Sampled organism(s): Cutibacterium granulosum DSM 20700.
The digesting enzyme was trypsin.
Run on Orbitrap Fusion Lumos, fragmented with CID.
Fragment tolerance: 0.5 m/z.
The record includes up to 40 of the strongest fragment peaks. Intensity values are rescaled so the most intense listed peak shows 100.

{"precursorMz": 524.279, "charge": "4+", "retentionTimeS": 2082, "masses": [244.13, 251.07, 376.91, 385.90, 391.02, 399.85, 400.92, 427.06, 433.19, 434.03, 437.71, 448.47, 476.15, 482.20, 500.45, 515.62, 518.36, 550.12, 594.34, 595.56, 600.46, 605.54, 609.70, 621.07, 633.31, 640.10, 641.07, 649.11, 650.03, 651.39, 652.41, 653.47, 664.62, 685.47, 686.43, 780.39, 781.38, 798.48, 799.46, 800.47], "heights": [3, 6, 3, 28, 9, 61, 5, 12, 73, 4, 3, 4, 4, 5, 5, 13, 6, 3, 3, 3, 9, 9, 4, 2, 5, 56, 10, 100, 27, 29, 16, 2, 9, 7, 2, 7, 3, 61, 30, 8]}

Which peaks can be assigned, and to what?
  251.07 b2
  399.85 b7 2+
  433.19 y11 3+
  500.45 y8 2+
  550.12 y9 2+
  594.34 b5
  600.46 y10 2+
  633.31 b6-H2O
  640.10 y11-H2O 2+
  649.11 y11 2+
  651.39 b6
  664.62 b12 2+
  780.39 b7-H2O
  781.38 b7-H2O isotope
  798.48 b7
  799.46 b7 isotope

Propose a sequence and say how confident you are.
LHTELGFPTVTMHVNNRK (confidence 99%)

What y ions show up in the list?
y8, y9, y10 and y11.

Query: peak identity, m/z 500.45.
m/z 500.45, ion y8 2+, the last 8 residues (TMHVNNRK), charge 2+.

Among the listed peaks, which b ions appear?
b2, b5, b6, b7 and b12.

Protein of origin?
Histidine--tRNA ligase (hisS, U1GIY1), residues 160 to 177; number of other genes with the same peptide: 1.